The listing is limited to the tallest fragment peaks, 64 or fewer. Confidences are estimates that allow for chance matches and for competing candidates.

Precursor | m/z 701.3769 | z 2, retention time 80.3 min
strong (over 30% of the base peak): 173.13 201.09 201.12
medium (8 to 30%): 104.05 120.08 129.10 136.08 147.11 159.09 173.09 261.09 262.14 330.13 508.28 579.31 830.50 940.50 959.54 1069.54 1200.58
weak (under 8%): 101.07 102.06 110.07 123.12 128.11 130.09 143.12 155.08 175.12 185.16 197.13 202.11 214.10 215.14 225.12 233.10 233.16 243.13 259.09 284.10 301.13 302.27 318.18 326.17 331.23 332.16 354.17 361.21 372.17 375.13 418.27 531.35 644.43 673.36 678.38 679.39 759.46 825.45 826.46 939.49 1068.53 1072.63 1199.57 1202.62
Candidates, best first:
1) AEELEADLLSAIK, 99%
Calculated monoisotopic mass: 1400.7399 Da | Intensity explained: 28% | Source protein: Plastid lipid-associated protein/fibrillin conserved domain-containing protein (Esi_0117_0061, D7FI51) | Position in protein: 109-121 | Protein's organism: Ectocarpus siliculosus | Precursor neutral mass: 1400.739 Da | Residues whose order the peaks leave open: A1-E2, A11-I12
Peak assignments: 147.11: y1, 331.23: y3, 418.27: y4, 531.35: y5, 644.43: y6, 759.46: y7, 830.50: y8, 959.54: y9, 1072.63: y10, 201.09: b2, 330.13: b3, 129.10: y1-H2O, 130.09: y1-NH3, 173.09: a2, 102.06: E immonium
Probable second peptide in the scan: TVMENFVAFVDK, 2+, precursor 700.35. Ions: 201.12: b2, 262.14: y2, 332.16: b3, 361.21: y3, 508.28: y4, 579.31: y5, 678.38: y6, 825.45: y7, 939.49: y8, 1068.53: y9, 1199.57: y10

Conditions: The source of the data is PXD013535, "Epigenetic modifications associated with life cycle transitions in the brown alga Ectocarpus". The origin of the sample is Ectocarpus siliculosus. Experimental condition: strain: Ec32; material: histones from isolated nuclei; extract: acid-extracted histones, SDS-PAGE gel band, protease digest. Digestion enzyme: trypsin. The peptide ions were fragmented by HCD; the mass spectrometer was Q Exactive HF-X.